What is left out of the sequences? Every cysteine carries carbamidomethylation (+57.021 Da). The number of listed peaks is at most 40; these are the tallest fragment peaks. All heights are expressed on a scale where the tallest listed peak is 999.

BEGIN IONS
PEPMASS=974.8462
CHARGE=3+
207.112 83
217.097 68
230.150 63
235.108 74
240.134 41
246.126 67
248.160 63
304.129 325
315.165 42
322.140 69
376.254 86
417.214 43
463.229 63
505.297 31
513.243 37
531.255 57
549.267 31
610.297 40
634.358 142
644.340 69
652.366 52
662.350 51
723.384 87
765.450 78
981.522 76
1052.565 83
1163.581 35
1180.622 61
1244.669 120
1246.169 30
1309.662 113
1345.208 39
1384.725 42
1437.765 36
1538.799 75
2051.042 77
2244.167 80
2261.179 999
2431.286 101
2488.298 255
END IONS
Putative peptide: FSSLGGIPLHDFITKEQATDIFEKTK (very high)
Modified residues: none
Formula: C134H208N32O41
Precursor mass error: -0.2 ppm
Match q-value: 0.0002
Protein: Malate dehydrogenase (mdh, A0A060HG74)
Protein's organism: Nitrososphaera viennensis
Neutral mass: 2921.517 Da
Residues the ladder does not order: F1-S2, P8-L9, H10-I13, T19-D20, T25-K26
Fragment ions: 2261.179 -> y19, 304.129 -> b3-H2O, 2488.298 -> y22, 634.358 -> y5-H2O, 1309.662 -> y11, 2431.286 -> y21, 723.384 -> int. PLHDFI, 376.254 -> y3, 207.112 -> a2, 1052.565 -> y9, 2244.167 -> y19-NH3, 765.450 -> y6, 2051.042 -> y17, 981.522 -> y8, 1538.799 -> y13, 235.108 -> b2, 644.340 -> b7-H2O, 322.140 -> b3, 217.097 -> b2-H2O, 230.150 -> y2-H2O, 248.160 -> y2, 463.229 -> int. PLHD, 1180.622 -> y10, 531.255 -> b6-H2O, 652.366 -> y5, 662.350 -> b7, 417.214 -> b4-H2O, 315.165 -> int. SLGG, 1384.725 -> b13, 610.297 -> int. PLHDF, 513.243 -> int. LHDF, 1437.765 -> y12, 505.297 -> y4, 549.267 -> b6

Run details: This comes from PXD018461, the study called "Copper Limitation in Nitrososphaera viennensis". Organism(s): Nitrososphaera viennensis EN76. Recorded for this sample: strain: EN76; material: cells; treatment: copper limitation (TETA chelator); time: 13 days; extract: TRIzol protein extract. Enzyme used for proteolysis: trypsin. MS/MS acquired on Q Exactive Plus. Fragments with a clear isotope pattern were recalculated as singly charged ions.